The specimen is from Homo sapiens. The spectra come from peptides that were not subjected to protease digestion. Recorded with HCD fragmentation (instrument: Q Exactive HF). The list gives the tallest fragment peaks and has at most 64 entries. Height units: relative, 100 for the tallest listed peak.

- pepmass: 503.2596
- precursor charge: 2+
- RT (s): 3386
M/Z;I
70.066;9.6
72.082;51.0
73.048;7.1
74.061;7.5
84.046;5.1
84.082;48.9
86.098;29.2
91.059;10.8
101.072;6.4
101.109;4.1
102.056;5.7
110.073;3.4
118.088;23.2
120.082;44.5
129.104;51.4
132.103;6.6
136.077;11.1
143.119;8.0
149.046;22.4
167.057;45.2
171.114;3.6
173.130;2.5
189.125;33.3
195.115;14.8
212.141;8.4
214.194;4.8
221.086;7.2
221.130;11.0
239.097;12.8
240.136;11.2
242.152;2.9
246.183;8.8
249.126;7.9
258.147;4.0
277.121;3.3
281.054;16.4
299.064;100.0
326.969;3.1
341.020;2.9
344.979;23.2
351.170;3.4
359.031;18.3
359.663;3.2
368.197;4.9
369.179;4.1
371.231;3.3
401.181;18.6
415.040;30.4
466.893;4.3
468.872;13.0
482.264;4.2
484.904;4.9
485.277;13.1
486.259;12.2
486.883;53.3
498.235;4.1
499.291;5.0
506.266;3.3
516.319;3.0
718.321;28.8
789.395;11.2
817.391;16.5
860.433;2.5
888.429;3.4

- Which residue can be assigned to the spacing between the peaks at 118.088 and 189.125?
  The gap amounts to 71.037; the matching residue is alanine (A) at residue mass 71.037.

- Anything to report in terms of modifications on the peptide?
  No modifications to list.

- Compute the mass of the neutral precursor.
  M = (m/z − 1.00728) × 2 = 1004.505 Da.

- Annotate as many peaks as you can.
  118.088 is y(1), 189.125 is y(2), 401.181 is b(3), 498.235 is b(4), 718.321 is b(6), 359.663 is b(6)^2+, 817.391 is b(7), 888.429 is b(8), 171.114 is y(2)-H2O, 789.395 is a(7), 860.433 is a(8), 70.066 is P immonium, 72.082 is V immonium, 84.046 is E-H2O immonium, 102.056 is E immonium, 136.077 is Y immonium

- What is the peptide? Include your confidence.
  REDPYGVAV - confident, 99%

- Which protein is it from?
  Putative divalent cation/proton antiporter TMEM165 (TMEM165, Q9HC07), residues 263 to 271.

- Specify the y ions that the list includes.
  y1 and y2.

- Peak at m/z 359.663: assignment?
  At m/z 359.663 the ion is b(6)^2+, which denotes the first 6 residues (REDPYG), charge 2+.

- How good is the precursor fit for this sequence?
  Since the calculated m/z is 503.2536, the error works out to +11.9 ppm.